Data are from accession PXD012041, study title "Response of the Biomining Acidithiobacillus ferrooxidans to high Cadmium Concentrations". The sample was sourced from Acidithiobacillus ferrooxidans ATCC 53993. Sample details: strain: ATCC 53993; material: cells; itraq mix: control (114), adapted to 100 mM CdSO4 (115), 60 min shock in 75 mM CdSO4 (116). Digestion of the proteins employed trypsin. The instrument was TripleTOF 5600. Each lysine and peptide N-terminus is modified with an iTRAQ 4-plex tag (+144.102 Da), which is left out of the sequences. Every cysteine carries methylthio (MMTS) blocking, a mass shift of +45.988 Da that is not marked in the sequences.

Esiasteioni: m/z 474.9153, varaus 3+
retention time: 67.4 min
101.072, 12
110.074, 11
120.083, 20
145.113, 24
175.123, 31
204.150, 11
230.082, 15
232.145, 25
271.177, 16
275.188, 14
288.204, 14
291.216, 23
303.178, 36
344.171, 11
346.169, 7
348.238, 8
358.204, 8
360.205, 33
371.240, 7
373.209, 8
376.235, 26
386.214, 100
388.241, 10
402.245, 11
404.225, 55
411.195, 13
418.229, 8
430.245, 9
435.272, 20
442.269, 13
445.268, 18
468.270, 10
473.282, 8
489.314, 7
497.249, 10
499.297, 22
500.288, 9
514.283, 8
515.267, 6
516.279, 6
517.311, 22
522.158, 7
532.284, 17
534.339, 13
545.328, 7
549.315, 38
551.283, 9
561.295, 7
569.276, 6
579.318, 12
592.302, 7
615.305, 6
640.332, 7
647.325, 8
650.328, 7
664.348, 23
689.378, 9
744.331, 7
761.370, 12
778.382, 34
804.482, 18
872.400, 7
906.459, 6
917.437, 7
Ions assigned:
- y2, 288.204
- y3, 435.272
- y4, 549.315
- y5, 664.348
- y6, 778.382
- y7, 906.459
- b1, 232.145
- b2, 303.178
- b3, 404.225
- b4, 517.311
- y2-NH3, 271.177
- y4-NH3, 532.284
- y5-NH3, 647.325
- y6-NH3, 761.370
- b3-H2O, 386.214
- b4-H2O, 499.297
- a1, 204.150
- a2, 275.188
- a3, 376.235
- a4, 489.314
- imm(Q), 101.072
- imm(F), 120.083
Likeliest peptide: SATLQNDNFLR
Assignment confidence: 99%
Calculated monoisotopic mass: 1421.7385 Da | Mass error: -10.1 ppm | Intensity explained: 54% | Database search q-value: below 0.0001 | Organism: Acidithiobacillus ferrooxidans | Residues whose order the peaks leave open: L10-R11